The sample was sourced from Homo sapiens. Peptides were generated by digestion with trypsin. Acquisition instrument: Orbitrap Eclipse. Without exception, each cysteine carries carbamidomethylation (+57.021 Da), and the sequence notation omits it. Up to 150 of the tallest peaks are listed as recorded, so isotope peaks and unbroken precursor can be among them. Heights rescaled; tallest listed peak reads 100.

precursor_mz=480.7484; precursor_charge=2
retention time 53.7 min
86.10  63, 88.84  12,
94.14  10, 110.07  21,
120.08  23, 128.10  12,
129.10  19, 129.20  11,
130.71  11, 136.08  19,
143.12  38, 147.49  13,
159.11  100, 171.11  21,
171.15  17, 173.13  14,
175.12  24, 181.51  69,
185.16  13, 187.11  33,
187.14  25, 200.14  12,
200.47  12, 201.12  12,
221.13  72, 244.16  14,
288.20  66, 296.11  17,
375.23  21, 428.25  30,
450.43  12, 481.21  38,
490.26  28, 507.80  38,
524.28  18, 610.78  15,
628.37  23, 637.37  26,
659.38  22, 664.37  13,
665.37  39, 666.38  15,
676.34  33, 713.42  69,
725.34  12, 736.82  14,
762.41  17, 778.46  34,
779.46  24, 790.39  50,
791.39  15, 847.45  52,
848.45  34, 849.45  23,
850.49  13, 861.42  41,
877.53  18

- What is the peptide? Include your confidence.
  1. VANWDSLR, 0.99

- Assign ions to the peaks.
  m/z 86.10: immonium L/I
m/z 143.12: a2
m/z 171.11: b2
m/z 175.12: y1
m/z 288.20: y2
m/z 375.23: y3
m/z 490.26: y4
m/z 676.34: y5
m/z 790.39: y6
m/z 861.42: y7

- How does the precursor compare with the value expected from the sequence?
  Referenced to the computed m/z of 480.7485, the error is -0.2 ppm.